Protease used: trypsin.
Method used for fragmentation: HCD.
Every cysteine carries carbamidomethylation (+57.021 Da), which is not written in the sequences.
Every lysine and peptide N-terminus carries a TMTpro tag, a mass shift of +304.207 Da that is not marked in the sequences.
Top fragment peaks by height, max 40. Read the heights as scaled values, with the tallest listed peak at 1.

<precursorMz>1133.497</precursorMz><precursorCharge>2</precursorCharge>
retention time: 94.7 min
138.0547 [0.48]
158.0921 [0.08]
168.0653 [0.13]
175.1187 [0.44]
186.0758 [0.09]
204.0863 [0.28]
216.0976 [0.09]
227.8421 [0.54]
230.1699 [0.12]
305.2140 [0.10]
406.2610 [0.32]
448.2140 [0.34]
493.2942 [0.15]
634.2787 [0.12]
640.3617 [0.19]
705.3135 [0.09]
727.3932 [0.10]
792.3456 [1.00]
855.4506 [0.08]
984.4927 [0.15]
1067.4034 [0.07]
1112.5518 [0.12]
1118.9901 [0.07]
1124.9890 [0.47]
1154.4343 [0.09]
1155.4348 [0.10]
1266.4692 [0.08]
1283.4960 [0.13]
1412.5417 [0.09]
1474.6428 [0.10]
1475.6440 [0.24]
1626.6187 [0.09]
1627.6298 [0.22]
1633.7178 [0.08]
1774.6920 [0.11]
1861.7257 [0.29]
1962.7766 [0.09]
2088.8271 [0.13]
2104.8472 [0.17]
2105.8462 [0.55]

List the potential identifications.
TSFSQEQSCDSAGEGSER, 0.99

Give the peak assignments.
- y1, 175.1187
- y4, 448.2140
- y6, 634.2787
- y7, 705.3135
- y8, 792.3456
- y10, 1067.4034
- y11, 1154.4343
- y15, 1626.6187
- b1, 406.2610
- b2, 493.2942
- b3, 640.3617
- b4, 727.3932
- b5, 855.4506
- b6, 984.4927
- b7, 1112.5518
- b10, 1474.6428
- y1-NH3, 158.0921
- parent-NH3^2, 1124.9890
- int. SQ, 216.0976
- intact tag, 305.2140
- y11 isotope, 1155.4348

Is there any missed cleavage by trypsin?
Missed cleavages: none.

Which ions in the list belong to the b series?
b1, b2, b3, b4, b5, b6, b7 and b10.